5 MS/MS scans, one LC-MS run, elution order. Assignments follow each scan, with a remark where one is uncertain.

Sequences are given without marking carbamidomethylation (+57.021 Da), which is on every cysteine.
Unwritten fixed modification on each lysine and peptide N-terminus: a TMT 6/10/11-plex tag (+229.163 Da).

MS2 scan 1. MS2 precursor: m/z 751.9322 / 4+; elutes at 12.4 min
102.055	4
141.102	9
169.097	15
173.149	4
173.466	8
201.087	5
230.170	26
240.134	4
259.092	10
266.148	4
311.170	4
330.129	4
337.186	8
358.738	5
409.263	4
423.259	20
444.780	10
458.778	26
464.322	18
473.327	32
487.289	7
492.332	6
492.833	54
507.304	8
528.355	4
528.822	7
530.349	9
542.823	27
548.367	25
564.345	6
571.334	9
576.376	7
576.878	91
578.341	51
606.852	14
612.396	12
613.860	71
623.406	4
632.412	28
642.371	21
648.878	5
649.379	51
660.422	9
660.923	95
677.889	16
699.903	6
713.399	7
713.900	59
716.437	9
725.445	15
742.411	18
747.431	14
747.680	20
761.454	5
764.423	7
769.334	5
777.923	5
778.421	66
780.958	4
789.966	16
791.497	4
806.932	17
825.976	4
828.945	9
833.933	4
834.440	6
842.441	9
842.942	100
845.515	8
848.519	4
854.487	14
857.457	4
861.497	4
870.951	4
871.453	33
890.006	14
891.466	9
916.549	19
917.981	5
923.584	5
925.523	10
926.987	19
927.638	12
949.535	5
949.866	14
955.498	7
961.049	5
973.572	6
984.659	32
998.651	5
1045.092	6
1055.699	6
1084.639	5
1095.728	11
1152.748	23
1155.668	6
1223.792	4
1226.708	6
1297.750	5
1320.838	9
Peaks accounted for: none made
Hits: unassigned

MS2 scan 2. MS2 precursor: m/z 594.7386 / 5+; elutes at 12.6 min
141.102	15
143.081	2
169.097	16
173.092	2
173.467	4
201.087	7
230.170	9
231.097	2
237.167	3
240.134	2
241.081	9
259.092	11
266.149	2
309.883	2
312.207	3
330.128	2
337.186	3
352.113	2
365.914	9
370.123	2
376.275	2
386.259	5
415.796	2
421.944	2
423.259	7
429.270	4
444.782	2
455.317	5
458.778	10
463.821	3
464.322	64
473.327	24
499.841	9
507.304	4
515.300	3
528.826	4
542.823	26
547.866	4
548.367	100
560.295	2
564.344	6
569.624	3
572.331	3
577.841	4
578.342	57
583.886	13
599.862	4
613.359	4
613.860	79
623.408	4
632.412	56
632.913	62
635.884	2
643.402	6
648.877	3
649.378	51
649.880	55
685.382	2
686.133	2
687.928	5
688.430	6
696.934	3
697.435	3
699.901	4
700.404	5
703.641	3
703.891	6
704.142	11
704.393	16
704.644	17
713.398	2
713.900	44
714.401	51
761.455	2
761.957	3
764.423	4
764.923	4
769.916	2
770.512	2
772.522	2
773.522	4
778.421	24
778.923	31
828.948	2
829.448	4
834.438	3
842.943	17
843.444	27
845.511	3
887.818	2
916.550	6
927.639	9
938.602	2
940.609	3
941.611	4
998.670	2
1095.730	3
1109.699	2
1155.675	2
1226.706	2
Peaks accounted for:
y1	376.275
y2	473.327
y2^2	237.167
y3^2	415.796
y4	927.639
y4^2	464.322
y4^3	309.883
y5	998.670
y5^2	499.841
y6	1095.730
y6^2	548.367
y6^3	365.914
y7^2	583.886
y8^2	632.412
y8^3	421.944
y10^3	515.300
y16^3	685.382
b3	845.511
b3^2	423.259
b4	916.550
b4^2	458.778
b5^2	507.304
b6^2	542.823
b7	1155.675
b7^2	578.342
b8	1226.706
b8^2	613.860
b9^2	649.378
b10^2	713.900
b11^2	778.421
y2-H2O	455.317
int AP-CO	141.102
int AA	143.081
int AP	169.097
int EA-CO	173.092
int EA	201.087
int EE-CO	231.097
int APA	240.134
int EE-H2O	241.081
int EE	259.092
int PAP	266.149
int EEA	330.128
int PAPA	337.186
int PAPK	623.408
cleaved tag	230.170
y8^2 13C	632.913
b9^2 13C	649.880
b10^2 13C	714.401
b11^2 13C	778.923
Hits:
1) KEEAPAAAAEEEPAPAPKPK and a sodium ion in place of a proton (+21.982 Da), position not fixed by the fragments - strong

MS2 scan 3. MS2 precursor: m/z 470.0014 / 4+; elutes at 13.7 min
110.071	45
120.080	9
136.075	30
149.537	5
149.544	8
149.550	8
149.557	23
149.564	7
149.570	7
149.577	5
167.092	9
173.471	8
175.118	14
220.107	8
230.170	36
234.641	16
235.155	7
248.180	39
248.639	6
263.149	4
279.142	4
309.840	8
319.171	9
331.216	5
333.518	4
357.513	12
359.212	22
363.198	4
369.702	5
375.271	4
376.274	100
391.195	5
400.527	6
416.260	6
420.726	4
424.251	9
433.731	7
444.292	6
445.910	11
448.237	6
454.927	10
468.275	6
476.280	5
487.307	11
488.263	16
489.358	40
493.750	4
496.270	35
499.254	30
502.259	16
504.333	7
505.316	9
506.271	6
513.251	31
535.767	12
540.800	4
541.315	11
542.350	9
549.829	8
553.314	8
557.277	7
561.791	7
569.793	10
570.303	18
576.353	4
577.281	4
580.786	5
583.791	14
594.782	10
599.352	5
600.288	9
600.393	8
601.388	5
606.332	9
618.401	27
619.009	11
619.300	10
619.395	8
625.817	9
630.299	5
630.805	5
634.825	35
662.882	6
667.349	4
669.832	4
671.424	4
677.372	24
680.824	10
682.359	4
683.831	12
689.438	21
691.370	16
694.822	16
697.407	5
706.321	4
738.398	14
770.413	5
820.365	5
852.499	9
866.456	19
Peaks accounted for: none made
Hits: unidentified

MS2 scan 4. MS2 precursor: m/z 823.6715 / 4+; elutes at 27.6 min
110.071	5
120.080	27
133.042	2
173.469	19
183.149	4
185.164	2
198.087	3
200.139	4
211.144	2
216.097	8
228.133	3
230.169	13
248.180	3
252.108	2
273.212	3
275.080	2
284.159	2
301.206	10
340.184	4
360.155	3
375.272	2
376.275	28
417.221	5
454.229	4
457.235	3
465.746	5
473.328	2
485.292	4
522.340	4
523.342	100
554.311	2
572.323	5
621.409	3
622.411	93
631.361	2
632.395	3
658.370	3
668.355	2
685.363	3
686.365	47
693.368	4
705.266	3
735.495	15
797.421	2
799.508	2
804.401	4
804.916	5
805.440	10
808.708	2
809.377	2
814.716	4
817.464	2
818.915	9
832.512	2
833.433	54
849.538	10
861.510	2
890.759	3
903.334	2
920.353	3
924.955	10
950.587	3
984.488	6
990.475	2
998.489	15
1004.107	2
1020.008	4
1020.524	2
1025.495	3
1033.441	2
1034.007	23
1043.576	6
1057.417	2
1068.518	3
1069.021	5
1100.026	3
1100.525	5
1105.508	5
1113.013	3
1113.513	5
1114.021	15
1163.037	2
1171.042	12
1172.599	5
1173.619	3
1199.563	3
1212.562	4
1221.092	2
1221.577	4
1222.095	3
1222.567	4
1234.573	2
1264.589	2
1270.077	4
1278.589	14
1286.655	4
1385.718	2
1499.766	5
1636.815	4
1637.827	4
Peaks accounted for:
y1	376.275
y2	523.342
y3	622.411
y4	735.495
y5	849.538
y6	950.587
b1	301.206
b3	485.292
b4	572.323
b5	686.365
b6	833.433
b8	1043.576
b10	1286.655
b11	1385.718
b12	1499.766
b13	1636.815
b13^2	818.915
b15^2	924.955
b16^2	998.489
b17^2	1034.007
b18^2	1114.021
b19^2	1171.042
b20^2	1221.577
b21^2	1278.589
y5-NH3	832.512
y12-NH3	1637.827
b4-H2O	554.311
b5-H2O	668.355
b17-NH3^2	1025.495
b18-NH3^2	1105.508
b20-H2O^2	1212.562
b21-NH3^2	1270.077
a1	273.212
a5	658.370
a6	805.440
int PI-CO	183.149
int NT-H2O	198.087
int NI-CO	200.139
int PI	211.144
int NT	216.097
int NI	228.133
int NH	252.108
int CN	275.080
int PIE	340.184
int PDF	360.155
int PIEN	454.229
int PDFACN	705.266
immonium H	110.071
immonium F	120.080
immonium C(cam)	133.042
cleaved tag	230.169
Hits:
1) APSSNFPIENVNHPDFACNTNIVFK isolated at M+1 - very strong
Chemical formula: C142[13C]8H226N36[15N]2O43S
Intensity explained: 79%
Bonds covered: 20 of 24
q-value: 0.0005

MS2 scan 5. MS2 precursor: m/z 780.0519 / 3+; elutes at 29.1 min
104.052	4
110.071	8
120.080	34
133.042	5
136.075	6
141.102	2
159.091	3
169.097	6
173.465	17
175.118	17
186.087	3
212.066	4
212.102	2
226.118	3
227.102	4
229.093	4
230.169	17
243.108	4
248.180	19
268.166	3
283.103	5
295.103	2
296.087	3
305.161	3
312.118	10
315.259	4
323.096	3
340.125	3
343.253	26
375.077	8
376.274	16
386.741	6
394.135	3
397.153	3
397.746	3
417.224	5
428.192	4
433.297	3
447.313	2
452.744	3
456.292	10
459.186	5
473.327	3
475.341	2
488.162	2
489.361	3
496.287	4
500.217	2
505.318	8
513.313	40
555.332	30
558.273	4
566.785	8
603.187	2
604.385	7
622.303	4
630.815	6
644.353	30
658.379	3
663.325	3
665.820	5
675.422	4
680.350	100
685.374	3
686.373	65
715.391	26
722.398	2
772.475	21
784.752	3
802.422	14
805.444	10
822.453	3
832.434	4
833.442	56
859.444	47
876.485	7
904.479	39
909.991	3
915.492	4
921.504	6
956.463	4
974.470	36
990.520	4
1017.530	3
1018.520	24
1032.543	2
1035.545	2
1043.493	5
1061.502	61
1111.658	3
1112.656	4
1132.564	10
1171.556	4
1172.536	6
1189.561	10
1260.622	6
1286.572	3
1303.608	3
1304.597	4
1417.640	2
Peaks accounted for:
y1	175.118
y4	456.292
y5	513.313
b1	343.253
b3	555.332
b4	686.373
b5	833.442
b6	904.479
b7	1018.520
b8	1132.564
b9	1260.622
y5-NH3	496.287
a1	315.259
a4	658.379
a5	805.444
a6	876.485
a7	990.520
int GPA	226.118
immonium M	104.052
immonium F	120.080
cleaved tag	230.169
Hits:
1) LPDMFANNQSNGSAM(ox)GPALR isolated at M+2 - strong
Chemical formula: C95[13C]4H159N28[15N]O32S2
Intensity explained: 39%
Bonds covered: 11 of 19
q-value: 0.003

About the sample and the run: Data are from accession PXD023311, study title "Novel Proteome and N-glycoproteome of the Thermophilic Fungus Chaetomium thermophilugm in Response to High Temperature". The sample is from Thermochaetoides thermophila. Proteins were proteolysed with trypsin. Instrument: Q Exactive Plus, HCD.